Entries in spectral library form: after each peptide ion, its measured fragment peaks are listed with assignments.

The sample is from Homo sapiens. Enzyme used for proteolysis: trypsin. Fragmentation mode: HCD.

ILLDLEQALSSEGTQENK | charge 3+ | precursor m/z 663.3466
'101.071': 213 immonium Q
'102.055': 216 immonium E
'120.081': 283
'129.102': 338 y1-H2O
'130.086': 138 y1-NH3
'136.076': 144
'143.118': 108
'147.113': 306 y1
'157.134': 161 int AL-CO
'173.129': 999 int LS-CO
'185.129': 128 int AL
'185.165': 114
'199.181': 509 a2
'201.123': 470 int LS
'215.139': 115
'227.175': 378 b2
'229.118': 117 int LD
'240.098': 103
'261.157': 196 y2
'342.203': 126 int LLD
'386.704': 111
'413.238': 113
'455.289': 142 b4
'501.227': 104 y4-NH3
'620.355': 100
'670.342': 144
'676.323': 439 y6
'772.403': 412
'783.425': 204
'805.365': 219 y7
'823.468': 109
'825.473': 178 b7
'852.431': 106
'892.399': 305 y8
'896.509': 283 b8
'954.496': 116
'961.428': 107 y9-H2O
'979.434': 640 y9
'1092.511': 130 y10
'1126.580': 374
Match probability: 99%

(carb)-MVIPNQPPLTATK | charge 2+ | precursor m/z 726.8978
'110.071': 31
'120.081': 33
'129.102': 58 y1-H2O
'136.075': 28
'147.059': 43 a1
'147.113': 45 y1
'175.119': 79
'212.103': 114 int PN
'229.130': 36
'246.127': 999 a2
'248.160': 38 y2
'274.122': 793 b2
'308.196': 36 int PPL
'312.166': 27
'319.197': 27 y3
'340.161': 167 int PNQ
'343.208': 40
'359.209': 33 a3
'387.205': 88 b3
'391.234': 29
'409.243': 52 int PPLT
'420.244': 65 y4
'437.213': 32 int PNQP
'480.281': 47 int PPLTA
'533.797': 78 y10²⁺
'581.328': 33 y11-H2O²⁺
'599.340': 28
'630.381': 80 y6
'647.347': 42 int PNQPPL
'709.425': 65 y7-H2O
'819.436': 27
'837.484': 31 y8-H2O
'838.465': 84 y8-NH3
'855.493': 36 y8
'969.533': 76 y9
'980.502': 28
'1048.580': 34 y10-H2O
'1049.558': 43 y10-NH3
'1066.587': 553 y10
'1179.670': 72 y11
Match probability: 99%

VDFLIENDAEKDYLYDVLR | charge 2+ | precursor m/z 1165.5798
'120.081': 532 immonium F
'129.103': 79
'136.076': 91 immonium Y
'175.119': 293 y1
'201.124': 62
'215.103': 180 b2
'243.134': 64 int IE
'261.160': 92 int FL
'278.113': 66
'362.171': 999 b3
'376.187': 206 int DFL
'387.272': 521 y3
'447.259': 188 a4
'475.257': 592 b4
'489.271': 111 int DFLI
'502.298': 89 y4
'560.345': 85 a5
'588.338': 165 b5
'665.360': 197 y5
'714.230': 84
'778.449': 99 y6
'863.406': 71 y14-NH3²⁺
'871.918': 159 y14²⁺
'928.459': 106 y15²⁺
'941.512': 358 y7
'985.003': 93 y16²⁺
'1056.538': 218 y8
'1058.533': 291 y17²⁺
'1156.566': 70 prec-H2O²⁺
'1184.632': 267 y9
'1313.670': 100 y10
'1384.720': 351 y11
'1499.740': 204 y12
'1517.770': 69
'1613.780': 330 y13
'1697.173': 66
'1725.792': 83 y14-NH3
'1742.824': 441 y14
'1744.848': 63
'1855.898': 74 y15
Match probability: 99%